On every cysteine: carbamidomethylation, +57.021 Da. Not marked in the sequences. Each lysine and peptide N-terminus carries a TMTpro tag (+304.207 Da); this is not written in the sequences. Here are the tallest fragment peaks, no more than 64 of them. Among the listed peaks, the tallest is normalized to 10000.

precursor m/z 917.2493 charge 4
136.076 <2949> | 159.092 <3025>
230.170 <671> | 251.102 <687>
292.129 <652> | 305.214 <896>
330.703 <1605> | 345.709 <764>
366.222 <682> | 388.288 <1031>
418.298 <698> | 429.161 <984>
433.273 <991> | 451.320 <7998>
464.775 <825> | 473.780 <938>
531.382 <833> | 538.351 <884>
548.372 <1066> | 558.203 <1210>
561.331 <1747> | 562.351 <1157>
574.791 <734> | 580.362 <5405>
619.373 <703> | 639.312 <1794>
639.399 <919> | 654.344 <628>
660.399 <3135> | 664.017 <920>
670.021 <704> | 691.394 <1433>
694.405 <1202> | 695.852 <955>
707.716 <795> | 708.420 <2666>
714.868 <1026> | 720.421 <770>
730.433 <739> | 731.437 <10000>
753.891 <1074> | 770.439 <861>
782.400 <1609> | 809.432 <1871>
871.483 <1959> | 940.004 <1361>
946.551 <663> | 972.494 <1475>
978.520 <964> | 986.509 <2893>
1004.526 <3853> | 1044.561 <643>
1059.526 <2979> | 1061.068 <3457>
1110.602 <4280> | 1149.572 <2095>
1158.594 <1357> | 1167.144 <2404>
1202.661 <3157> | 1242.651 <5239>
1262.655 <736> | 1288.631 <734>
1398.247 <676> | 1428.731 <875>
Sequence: QQVAPTDDETGKELVLALYDYQEK
Probability: 0.99
Not ruled out: -
Theoretical neutral mass: 3664.9658 Da
Matched intensity: 63%
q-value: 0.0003
Order taken from the database: P5-D7, D8-E9, T10-K12
Labelled peaks: 136.076 is Y immonium; 292.129 is internal YQ; 305.214 is cleaved tag; 345.709 is y(3)-18^2; 429.161 is internal PTDD; 433.273 is b(1); 451.320 is y(1); 558.203 is internal PTDDE; 561.331 is b(2); 562.351 is y(2)-18; 580.362 is y(2); 619.373 is internal GKE; 660.399 is b(3); 691.394 is y(3)-17; 708.420 is y(3); 720.421 is internal ETGK; 731.437 is b(4); 871.483 is y(4); 940.004 is b(12)^2; 986.509 is y(5); 1004.526 is b(13)^2; 1044.561 is b(7); 1061.068 is b(14)^2; 1110.602 is b(15)^2; 1149.572 is y(6); 1167.144 is b(16)^2; 1202.661 is b(17)^2; 1262.655 is y(7); 1288.631 is b(9); 1398.247 is b(20)^2

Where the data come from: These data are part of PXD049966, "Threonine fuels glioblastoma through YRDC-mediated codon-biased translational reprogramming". Taxon: Homo sapiens. Conditions of this sample: strain: GSC456; material: glioblastoma stem cells; health: glioblastoma; fraction: 04. Protease for the digest: trypsin. Which instrument and fragmentation? Orbitrap Fusion Lumos and HCD.